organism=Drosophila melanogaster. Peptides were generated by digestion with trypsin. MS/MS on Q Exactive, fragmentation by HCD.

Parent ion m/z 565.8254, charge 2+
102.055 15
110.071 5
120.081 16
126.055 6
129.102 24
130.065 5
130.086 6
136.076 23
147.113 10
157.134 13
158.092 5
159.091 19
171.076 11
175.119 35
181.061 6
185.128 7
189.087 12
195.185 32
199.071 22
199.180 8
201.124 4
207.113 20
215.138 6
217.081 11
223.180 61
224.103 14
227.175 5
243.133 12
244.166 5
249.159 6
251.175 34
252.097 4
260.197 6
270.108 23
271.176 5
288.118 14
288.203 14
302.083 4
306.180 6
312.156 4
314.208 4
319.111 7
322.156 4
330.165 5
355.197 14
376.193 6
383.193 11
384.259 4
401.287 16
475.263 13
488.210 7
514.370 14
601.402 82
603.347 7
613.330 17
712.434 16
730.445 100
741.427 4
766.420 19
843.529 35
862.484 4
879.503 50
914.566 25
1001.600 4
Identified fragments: 102.055 a1; 157.134 int(AL-28); 158.092 y1-17; 175.119 y1; 185.128 int(AL); 189.087 a2; 199.071 b2-18; 199.180 int(LL-28); 201.124 int(SL); 215.138 int(LE-28); 217.081 b2; 227.175 int(LL); 243.133 int(LE); 270.108 b3-18; 271.176 y2-17; 288.118 b3; 288.203 y2; 312.156 int(LES-18); 314.208 int(SLL); 330.165 int(LES); 383.193 b4-18; 384.259 y3-17; 401.287 y3; 514.370 y4; 601.402 y5; 712.434 y6-18; 730.445 y6; 843.529 y7; 914.566 y8; 1001.600 y9
Call: ESALESLLLR (confident)
PTMs: none
Chemical formula: C49H87N13O17
Calculated mass: 1129.6343 Da
Precursor error: +1.7 ppm
Bonds covered: 9 of 9
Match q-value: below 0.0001
Organism: Drosophila melanogaster
Observed mass: 1129.636 Da
Residues the ladder does not order: none